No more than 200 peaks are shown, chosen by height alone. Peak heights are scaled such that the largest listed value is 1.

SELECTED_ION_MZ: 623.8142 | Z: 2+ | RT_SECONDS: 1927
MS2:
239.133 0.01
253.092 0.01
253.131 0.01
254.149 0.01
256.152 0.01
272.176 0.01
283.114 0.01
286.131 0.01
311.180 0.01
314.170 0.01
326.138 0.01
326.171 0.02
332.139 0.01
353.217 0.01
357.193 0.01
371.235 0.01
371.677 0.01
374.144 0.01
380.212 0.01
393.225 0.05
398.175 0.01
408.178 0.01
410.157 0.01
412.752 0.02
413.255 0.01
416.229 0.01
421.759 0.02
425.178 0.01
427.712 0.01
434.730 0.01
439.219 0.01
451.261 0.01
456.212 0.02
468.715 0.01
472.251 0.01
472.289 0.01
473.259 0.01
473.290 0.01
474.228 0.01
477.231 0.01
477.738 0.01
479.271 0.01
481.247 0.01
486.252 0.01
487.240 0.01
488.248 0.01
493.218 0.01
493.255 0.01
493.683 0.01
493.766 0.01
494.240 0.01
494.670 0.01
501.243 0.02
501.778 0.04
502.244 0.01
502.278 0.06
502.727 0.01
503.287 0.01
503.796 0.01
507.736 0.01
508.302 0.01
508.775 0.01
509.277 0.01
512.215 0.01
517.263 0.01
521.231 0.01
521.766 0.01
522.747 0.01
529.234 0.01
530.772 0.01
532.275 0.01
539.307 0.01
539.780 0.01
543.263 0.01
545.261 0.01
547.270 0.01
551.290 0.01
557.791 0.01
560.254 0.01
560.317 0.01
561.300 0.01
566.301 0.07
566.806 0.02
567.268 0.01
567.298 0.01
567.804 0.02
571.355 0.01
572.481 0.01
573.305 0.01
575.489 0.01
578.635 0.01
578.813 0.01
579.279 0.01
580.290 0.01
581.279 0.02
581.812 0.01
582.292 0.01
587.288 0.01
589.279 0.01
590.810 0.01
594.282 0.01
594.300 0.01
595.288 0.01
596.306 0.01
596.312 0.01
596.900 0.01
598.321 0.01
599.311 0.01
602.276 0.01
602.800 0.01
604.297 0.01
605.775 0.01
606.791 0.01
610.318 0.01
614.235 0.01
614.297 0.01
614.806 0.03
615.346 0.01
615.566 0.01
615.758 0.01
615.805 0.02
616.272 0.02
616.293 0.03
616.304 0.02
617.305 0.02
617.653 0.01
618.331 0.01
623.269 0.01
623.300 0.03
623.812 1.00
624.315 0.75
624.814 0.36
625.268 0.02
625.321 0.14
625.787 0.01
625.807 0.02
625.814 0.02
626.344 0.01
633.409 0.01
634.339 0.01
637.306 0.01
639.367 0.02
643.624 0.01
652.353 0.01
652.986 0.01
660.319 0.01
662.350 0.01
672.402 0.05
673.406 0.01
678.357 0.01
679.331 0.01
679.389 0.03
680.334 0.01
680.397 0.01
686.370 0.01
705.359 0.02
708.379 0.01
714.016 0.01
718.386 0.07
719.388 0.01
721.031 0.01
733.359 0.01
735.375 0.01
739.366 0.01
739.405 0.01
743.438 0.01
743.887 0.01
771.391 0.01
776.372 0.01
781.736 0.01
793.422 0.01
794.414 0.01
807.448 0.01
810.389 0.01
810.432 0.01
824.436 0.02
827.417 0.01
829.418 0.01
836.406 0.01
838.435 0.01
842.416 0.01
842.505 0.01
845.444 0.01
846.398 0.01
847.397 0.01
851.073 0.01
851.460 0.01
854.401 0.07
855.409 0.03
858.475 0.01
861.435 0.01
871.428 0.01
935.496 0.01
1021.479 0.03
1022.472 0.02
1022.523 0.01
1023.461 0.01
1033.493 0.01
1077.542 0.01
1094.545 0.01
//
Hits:
1. DEQRPLDFAR - very high
Mass error: +2.9 ppm | Explained intensity: 59% | Bonds covered: 6 of 9
Fragment assignments: 326.171 = internal PLD | 393.225 = y3 | 427.712 = b7++ | 493.255 = y8-NH3++ | 501.243 = b8++ | 501.778 = y8++ | 502.278 = y8++ M+1 | 512.215 = b4-NH3 | 529.234 = b4 | 557.791 = y9-NH3++ | 566.301 = y9++ | 566.806 = y9++ M+1 | 614.806 = p-H2O++ | 623.812 = p++ | 624.315 = p++ M+1 | 624.814 = p++ M+2 | 625.321 = p++ M+3 | 718.386 = y6 | 719.388 = y6 M+1 | 739.366 = b6 | 836.406 = b7-H2O | 854.401 = b7 | 855.409 = b7 M+1

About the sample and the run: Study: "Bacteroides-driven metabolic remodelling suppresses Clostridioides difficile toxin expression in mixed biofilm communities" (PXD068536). Sample origin: Phocaeicola dorei CL02T00C15. Sample conditions: strain: CL02T00C15; medium: SAB+ broth. Proteins were digested with trypsin. Run on timsTOF Pro.